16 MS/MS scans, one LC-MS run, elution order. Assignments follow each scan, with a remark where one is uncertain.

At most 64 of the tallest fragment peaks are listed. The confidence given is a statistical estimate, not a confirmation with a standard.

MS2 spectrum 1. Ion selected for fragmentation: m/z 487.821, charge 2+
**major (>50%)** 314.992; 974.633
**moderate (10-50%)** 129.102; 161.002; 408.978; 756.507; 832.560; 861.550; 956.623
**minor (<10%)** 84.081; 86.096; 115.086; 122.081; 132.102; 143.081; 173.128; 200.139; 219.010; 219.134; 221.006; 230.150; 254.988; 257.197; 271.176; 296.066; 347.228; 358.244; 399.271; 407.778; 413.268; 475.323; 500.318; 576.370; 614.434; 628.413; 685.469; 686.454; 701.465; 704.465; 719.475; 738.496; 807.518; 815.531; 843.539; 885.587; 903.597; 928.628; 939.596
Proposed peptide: AAKKTKKSL (prob. 99%)
Mods: none
Labelled peaks: 132.102 y1; 219.134 y2; 347.228 y3; 475.323 y4; 576.370 y5; 704.465 y6; 832.560 y7; 903.597 y8; 143.081 b2; 271.176 b3; 399.271 b4; 200.139 b4^2; 500.318 b5; 628.413 b6; 756.507 b7; 843.539 b8; 686.454 y6-H2O; 815.531 y7-NH3; 407.778 y7-H2O^2; 885.587 y8-H2O; 738.496 b7-H2O; 413.268 b8-H2O^2; 115.086 a2; 974.633 precursor; 358.244 internal KKT; 84.081 imm. K-NH3; 86.096 imm. L/I

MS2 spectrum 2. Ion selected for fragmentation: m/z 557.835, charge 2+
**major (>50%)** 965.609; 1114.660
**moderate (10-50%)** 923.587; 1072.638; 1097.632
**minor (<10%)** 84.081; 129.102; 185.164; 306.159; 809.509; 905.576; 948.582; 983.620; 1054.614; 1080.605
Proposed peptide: VINGRIRRM (prob. 90%)
Mods: none
Labelled peaks: 306.159 y2; 809.509 b7; 965.609 b8; 948.582 b8-NH3; 185.164 a2; 1114.660 precursor

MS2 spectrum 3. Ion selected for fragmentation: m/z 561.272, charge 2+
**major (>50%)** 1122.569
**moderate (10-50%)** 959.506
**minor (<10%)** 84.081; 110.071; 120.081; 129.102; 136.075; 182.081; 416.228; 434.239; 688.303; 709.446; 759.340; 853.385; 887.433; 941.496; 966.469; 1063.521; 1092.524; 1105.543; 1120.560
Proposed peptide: FSKAPGSAGHY (prob. 90%)
Mods: none
Labelled peaks: 182.081 y1; 688.303 y7; 759.340 y8; 887.433 y9; 434.239 b4; 416.228 b4-H2O; 84.081 imm. K-NH3; 110.071 imm. H; 120.081 imm. F; 136.075 imm. Y

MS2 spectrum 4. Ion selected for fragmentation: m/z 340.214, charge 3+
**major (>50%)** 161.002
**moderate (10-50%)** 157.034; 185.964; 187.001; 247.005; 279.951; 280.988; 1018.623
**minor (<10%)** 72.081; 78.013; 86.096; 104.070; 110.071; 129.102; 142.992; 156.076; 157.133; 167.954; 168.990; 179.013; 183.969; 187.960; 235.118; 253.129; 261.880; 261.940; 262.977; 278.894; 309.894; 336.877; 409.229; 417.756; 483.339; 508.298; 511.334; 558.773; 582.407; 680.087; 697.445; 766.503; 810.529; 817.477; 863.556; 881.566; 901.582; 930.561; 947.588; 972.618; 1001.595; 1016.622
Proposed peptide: ALRGLVRPH (prob. 90%)
Mods: none
Labelled peaks: 156.076 y1; 253.129 y2; 409.229 y3; 508.298 y4; 417.756 y7^2; 947.588 y8; 511.334 b5; 766.503 b7; 863.556 b8; 235.118 y2-H2O; 817.477 y7-NH3; 930.561 y8-NH3; 157.133 a2; 483.339 a5; 1018.623 precursor; 72.081 imm. V; 86.096 imm. L/I; 110.071 imm. H

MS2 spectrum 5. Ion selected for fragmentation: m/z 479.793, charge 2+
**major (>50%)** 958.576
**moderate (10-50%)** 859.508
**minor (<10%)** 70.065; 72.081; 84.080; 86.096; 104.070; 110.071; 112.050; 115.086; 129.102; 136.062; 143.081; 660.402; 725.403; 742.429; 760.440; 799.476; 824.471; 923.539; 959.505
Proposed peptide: AARSSIRVV (prob. 90%)
Mods: none
Labelled peaks: 660.402 y6; 143.081 b2; 742.429 b7; 799.476 y7-NH3; 725.403 b7-NH3; 824.471 b8-NH3; 115.086 a2; 958.576 precursor; 72.081 imm. V; 86.096 imm. L/I

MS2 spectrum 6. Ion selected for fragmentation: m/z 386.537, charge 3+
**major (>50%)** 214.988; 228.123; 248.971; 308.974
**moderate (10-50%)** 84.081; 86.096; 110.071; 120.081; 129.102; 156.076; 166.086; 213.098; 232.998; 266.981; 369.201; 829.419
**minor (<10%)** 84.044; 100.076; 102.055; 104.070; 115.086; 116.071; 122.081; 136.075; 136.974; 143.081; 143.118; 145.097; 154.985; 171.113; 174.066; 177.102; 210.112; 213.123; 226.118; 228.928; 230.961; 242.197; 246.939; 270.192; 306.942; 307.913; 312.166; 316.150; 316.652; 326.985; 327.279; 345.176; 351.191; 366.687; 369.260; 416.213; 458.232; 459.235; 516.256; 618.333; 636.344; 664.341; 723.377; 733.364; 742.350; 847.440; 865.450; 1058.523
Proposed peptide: VAASPHKDSVF (prob. 90%)
Mods: none
Labelled peaks: 166.086 y1; 366.687 y6^2; 829.419 y7; 1058.523 y10; 171.113 b2; 143.118 a2; 84.081 imm. K-NH3; 110.071 imm. H; 120.081 imm. F

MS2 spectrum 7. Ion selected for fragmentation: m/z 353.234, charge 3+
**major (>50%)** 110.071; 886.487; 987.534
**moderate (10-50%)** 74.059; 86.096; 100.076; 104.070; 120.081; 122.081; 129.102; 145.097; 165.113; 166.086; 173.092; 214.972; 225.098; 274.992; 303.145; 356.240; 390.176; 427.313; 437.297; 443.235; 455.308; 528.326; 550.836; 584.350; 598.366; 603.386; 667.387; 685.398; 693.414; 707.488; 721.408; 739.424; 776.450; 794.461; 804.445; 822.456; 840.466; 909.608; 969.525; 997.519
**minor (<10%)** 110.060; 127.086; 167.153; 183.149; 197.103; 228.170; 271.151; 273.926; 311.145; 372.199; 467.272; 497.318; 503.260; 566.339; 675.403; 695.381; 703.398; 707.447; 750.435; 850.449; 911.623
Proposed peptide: RAKVPIVKF (prob. 90%)
Mods: none
Labelled peaks: 166.086 y1; 603.386 y5; 356.240 b3; 455.308 b4; 437.297 b4-H2O; 427.313 a4; 86.096 imm. L/I; 120.081 imm. F

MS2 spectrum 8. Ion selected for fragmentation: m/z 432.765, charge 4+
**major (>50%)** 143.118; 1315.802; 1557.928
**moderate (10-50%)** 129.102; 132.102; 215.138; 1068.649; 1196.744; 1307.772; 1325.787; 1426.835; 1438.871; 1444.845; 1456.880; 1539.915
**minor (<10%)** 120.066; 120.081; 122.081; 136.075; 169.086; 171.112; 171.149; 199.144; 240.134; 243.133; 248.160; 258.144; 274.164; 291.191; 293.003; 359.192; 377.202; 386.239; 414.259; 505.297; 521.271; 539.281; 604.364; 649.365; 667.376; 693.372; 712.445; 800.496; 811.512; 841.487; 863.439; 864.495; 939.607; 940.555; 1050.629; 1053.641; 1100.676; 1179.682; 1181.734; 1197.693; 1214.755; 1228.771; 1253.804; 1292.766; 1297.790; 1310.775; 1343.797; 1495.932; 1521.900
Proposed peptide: GILESKRLNLVKEKT (prob. 99%)
Mods: none
Labelled peaks: 120.066 y1; 248.160 y2; 377.202 y3; 505.297 y4; 604.364 y5; 1100.676 y9; 1228.771 y10; 1315.802 y11; 1444.845 y12; 1557.928 y13; 171.112 b2; 359.192 y3-H2O; 1297.790 y11-H2O; 1426.835 y12-H2O; 1539.915 y13-H2O; 143.118 a2; 215.138 internal LE-CO; 240.134 internal KE-H2O; 243.133 internal LE; 258.144 internal KE; 386.239 internal KEK

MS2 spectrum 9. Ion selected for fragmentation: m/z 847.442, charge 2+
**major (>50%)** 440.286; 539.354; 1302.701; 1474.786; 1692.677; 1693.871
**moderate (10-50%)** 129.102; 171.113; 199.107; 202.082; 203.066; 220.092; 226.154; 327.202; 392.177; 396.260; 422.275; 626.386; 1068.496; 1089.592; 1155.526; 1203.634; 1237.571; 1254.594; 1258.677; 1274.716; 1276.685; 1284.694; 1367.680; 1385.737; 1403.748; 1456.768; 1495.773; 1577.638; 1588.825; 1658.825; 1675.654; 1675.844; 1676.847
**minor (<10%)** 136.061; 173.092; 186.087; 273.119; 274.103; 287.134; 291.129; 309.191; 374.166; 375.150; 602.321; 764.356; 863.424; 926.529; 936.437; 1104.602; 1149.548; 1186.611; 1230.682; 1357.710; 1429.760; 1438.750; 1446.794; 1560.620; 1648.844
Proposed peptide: TPKIVSGKDYNVTANS (prob. 99%)
Mods: none
Labelled peaks: 220.092 y2; 291.129 y3; 392.177 y4; 1068.496 y10; 1155.526 y11; 1254.594 y12; 1367.680 y13; 1495.773 y14; 199.107 b2; 327.202 b3; 440.286 b4; 539.354 b5; 626.386 b6; 926.529 b9; 1089.592 b10; 1203.634 b11; 602.321 b11^2; 1302.701 b12; 1403.748 b13; 1474.786 b14; 1588.825 b15; 202.082 y2-H2O; 203.066 y2-NH3; 273.119 y3-H2O; 274.103 y3-NH3; 374.166 y4-H2O; 375.150 y4-NH3; 1237.571 y12-NH3; 309.191 b3-H2O; 422.275 b4-H2O; 1186.611 b11-NH3; 1284.694 b12-H2O; 1385.737 b13-H2O; 1456.768 b14-H2O; 171.113 a2; 1274.716 a12; 1446.794 a14; 1693.871 precursor; 173.092 internal TA; 186.087 internal AN; 226.154 internal PK; 287.134 internal TAN

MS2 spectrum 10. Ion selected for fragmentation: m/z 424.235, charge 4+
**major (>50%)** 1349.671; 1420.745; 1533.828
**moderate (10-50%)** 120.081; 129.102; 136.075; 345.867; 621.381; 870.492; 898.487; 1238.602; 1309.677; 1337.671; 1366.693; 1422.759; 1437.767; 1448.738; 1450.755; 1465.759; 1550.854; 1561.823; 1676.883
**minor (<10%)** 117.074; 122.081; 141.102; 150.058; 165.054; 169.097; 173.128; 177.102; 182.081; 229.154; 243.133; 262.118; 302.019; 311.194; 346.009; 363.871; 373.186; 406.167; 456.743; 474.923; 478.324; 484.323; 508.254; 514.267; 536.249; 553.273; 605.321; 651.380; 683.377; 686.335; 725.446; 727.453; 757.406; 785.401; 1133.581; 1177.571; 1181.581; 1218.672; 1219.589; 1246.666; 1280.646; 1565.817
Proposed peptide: KGFGYKGSTFHRVIP (prob. 90%)
Mods: none
Labelled peaks: 229.154 y2; 484.323 y4; 621.381 y5; 311.194 y5^2; 1565.817 y14; 553.273 b5; 1366.693 b12; 1465.759 b13; 169.097 b2-NH3; 373.186 b4-NH3; 536.249 b5-NH3; 1349.671 b12-NH3; 1448.738 b13-NH3; 1561.823 b14-NH3; 1437.767 a13; 262.118 internal GFG; 120.081 imm. F; 136.075 imm. Y

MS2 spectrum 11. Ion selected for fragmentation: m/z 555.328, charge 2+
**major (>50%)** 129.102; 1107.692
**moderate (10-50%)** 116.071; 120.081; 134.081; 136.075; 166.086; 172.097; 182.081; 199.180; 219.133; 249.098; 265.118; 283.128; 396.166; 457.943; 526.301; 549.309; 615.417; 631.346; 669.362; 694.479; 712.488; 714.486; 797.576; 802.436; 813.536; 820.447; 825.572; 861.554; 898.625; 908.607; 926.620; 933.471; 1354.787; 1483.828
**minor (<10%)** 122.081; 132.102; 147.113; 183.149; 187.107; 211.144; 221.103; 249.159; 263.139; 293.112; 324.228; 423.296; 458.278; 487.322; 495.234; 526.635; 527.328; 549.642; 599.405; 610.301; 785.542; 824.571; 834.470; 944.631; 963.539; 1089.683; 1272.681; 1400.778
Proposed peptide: [Gln->pyro-Glu]-QHFVKIQVK (prob. 90%)
Mods: cyclisation to pyroglutamate on the N-terminus
Labelled peaks: 147.113 y1; 487.322 y4; 615.417 y5; 714.486 y6; 861.554 y7; 249.098 b2; 396.166 b3; 495.234 b4; 963.539 b8; 129.102 y1-H2O; 221.103 a2; 120.081 imm. F

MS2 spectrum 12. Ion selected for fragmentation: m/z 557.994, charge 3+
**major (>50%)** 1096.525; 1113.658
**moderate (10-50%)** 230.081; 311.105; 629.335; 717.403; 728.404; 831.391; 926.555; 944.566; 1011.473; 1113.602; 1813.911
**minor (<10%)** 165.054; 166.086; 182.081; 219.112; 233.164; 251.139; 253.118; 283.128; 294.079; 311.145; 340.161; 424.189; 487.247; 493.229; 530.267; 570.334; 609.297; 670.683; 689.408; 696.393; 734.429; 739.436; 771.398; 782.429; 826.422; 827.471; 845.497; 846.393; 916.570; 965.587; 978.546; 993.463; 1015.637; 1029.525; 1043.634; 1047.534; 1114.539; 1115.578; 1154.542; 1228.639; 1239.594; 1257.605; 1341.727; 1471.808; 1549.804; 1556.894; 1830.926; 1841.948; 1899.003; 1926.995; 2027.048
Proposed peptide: RLVGSGFKVVVGSRNP (prob. 90%)
Mods: none
Labelled peaks: 530.267 y5; 629.335 y6; 728.404 y7; 827.471 y8; 570.334 b6; 717.403 b7; 845.497 b8; 944.566 b9; 1043.634 b10; 1556.894 b15; 926.555 b9-H2O; 689.408 a7; 916.570 a9; 1015.637 a10

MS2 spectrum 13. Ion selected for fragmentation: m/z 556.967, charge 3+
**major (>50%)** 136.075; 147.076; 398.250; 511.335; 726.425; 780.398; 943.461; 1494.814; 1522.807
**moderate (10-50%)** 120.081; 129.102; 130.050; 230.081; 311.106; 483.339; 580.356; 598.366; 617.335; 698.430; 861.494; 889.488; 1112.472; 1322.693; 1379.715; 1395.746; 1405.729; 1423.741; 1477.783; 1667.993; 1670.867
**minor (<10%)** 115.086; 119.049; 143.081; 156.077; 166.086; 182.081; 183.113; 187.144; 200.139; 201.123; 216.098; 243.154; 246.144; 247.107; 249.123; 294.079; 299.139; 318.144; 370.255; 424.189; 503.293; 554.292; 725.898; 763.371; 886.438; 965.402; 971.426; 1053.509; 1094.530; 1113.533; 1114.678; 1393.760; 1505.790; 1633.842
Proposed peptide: RGAIISQYYNRTVQ (prob. 99%)
Mods: none
Labelled peaks: 147.076 y1; 246.144 y2; 503.293 y4; 617.335 y5; 780.398 y6; 943.461 y7; 398.250 b4; 511.335 b5; 598.366 b6; 726.425 b7; 889.488 b8; 1322.693 b11; 1423.741 b12; 1522.807 b13; 130.050 y1-NH3; 763.371 y6-NH3; 1053.509 y8-H2O; 580.356 b6-H2O; 1405.729 b12-H2O; 1505.790 b13-NH3; 370.255 a4; 483.339 a5; 698.430 a7; 861.494 a8; 1395.746 a12; 1494.814 a13; 183.113 internal IS-H2O; 201.123 internal IS; 216.098 internal SQ; 136.075 imm. Y

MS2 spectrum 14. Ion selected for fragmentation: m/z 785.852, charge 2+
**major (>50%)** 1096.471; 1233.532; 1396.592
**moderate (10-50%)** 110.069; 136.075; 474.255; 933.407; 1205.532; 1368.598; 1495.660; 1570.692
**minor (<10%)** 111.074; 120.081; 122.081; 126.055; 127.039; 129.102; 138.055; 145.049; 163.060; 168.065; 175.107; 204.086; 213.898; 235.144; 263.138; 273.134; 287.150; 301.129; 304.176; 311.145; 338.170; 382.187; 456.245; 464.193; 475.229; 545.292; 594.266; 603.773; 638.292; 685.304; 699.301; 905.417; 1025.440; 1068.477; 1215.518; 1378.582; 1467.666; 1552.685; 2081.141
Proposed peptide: FRYYSSEYHYVG (prob. 99%)
Mods: none
Labelled peaks: 175.107 y2; 338.170 y3; 475.229 y4; 638.292 y5; 304.176 b2; 933.407 b7; 1096.471 b8; 1233.532 b9; 1396.592 b10; 1495.660 b11; 287.150 b2-NH3; 1215.518 b9-H2O; 1378.582 b10-H2O; 905.417 a7; 1068.477 a8; 1205.532 a9; 1368.598 a10; 1467.666 a11; 1570.692 precursor; 235.144 internal YV-CO; 263.138 internal YV; 273.134 internal YH-CO; 301.129 internal YH; 464.193 internal YHY; 110.069 imm. H; 120.081 imm. F; 136.075 imm. Y; 111.074 imm. H iso1

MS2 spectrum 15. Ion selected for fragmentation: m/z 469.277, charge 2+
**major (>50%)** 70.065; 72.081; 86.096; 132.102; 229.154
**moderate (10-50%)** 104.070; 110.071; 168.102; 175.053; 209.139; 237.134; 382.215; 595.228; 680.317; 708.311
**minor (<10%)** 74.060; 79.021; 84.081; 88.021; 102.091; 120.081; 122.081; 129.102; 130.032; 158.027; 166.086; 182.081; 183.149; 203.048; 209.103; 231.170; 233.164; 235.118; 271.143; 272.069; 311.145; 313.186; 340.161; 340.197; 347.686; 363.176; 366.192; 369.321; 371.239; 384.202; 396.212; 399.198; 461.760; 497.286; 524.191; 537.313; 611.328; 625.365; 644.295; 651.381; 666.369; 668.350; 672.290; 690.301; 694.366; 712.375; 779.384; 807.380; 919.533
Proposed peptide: QAITALAHL (prob. 25%); else other (prob. 75%)
Labelled peaks: 132.102 y1; 340.197 y3; 625.365 y6; 313.186 b3; 651.381 b7-H2O; 74.060 imm. T; 86.096 imm. L/I; 110.071 imm. H

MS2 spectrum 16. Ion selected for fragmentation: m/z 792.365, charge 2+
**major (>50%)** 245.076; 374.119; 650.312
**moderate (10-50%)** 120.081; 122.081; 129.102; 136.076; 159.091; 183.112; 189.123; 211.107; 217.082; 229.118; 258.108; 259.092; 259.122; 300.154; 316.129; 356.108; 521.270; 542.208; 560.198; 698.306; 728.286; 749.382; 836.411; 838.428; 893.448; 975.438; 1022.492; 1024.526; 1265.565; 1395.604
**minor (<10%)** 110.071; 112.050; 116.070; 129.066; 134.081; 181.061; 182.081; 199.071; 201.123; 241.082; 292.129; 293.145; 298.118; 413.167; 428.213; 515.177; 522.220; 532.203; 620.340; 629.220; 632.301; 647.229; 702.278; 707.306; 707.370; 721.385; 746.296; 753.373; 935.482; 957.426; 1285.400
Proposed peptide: DEEWSVKTYQEVA (prob. 99%)
Mods: none
Labelled peaks: 189.123 y2; 838.428 y7; 1024.526 y9; 245.076 b2; 374.119 b3; 560.198 b4; 647.229 b5; 746.296 b6; 975.438 b8; 1395.604 b11; 698.306 b11^2; 300.154 y3-H2O; 428.213 y4-H2O; 356.108 b3-H2O; 629.220 b5-H2O; 728.286 b6-H2O; 957.426 b8-H2O; 217.082 a2; 532.203 a4; 201.123 internal EV-CO; 211.107 internal EV-H2O; 229.118 internal EV; 241.082 internal EE-H2O; 258.108 internal QE; 259.092 internal EE; 292.129 internal YQ; 298.118 internal EW-H2O; 316.129 internal EW; 521.270 internal KTYQ; 522.220 internal TYQE; 136.076 imm. Y; 159.091 imm. W

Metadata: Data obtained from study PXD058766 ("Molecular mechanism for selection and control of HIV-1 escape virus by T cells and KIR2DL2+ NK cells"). The study covers Homo sapiens and Human immunodeficiency virus 1. Sample conditions: strain: CD4.221-C*12:02; material: B lymphoblastoid cells; treatment: HIV-1 NL4-3 infection; genotype: virus wild type; time: 3 days post infection; extract: HLA class I peptides (W6/32 immunoprecipitation); fraction: odd fraction pool. Take into account that no protease digestion was applied to these peptides. Data acquired on Q Exactive HF.